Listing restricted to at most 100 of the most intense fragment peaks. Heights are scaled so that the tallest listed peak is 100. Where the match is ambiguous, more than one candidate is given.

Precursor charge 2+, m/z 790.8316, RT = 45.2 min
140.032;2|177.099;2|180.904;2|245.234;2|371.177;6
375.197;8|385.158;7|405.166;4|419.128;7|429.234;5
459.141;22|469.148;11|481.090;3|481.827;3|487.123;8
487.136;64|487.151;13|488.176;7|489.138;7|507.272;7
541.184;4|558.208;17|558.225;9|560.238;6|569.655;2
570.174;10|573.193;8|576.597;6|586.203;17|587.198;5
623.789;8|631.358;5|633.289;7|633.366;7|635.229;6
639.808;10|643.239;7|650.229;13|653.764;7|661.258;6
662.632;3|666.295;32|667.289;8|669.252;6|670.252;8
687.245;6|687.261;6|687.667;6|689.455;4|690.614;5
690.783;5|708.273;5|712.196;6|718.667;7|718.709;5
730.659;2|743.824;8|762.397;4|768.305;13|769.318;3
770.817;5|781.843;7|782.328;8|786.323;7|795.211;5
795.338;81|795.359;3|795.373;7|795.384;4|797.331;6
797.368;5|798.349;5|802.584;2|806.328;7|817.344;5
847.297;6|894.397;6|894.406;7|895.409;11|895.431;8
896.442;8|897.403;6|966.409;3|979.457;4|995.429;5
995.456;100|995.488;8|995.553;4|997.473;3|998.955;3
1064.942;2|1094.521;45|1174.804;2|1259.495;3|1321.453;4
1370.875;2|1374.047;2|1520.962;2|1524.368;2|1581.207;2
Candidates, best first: {"Y(ph)GWVTVEC(cam)DMLK": "near certain, 99%"}
From protein: Zinc finger C3HC-type protein 1 (ZC3HC1, Q86WB0) | Taxon: Homo sapiens | Measured neutral mass: 1579.649 Da | Order not shown by the fragments: Y1-W3, C8-M10, L11-K12
Assignments: 995.456 is y8 | 795.338 is y6 | 487.136 is b3 | 1094.521 is y9 | 666.295 is y5 | 459.141 is a3 | 586.203 is b4 | 558.208 is a4 | 768.305 is b6-H2O | 786.323 is b6 | 894.406 is y7 | 669.252 is b5-H2O | 687.261 is b5 | 429.234 is internal-VTVE | 1321.453 is b10

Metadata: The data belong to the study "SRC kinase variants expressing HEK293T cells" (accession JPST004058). The sample was sourced from Homo sapiens. Experimental condition: strain: HEK293T; material: cell lysate; extract: TiO2 phosphopeptide enrichment. Protease for the digest: trypsin.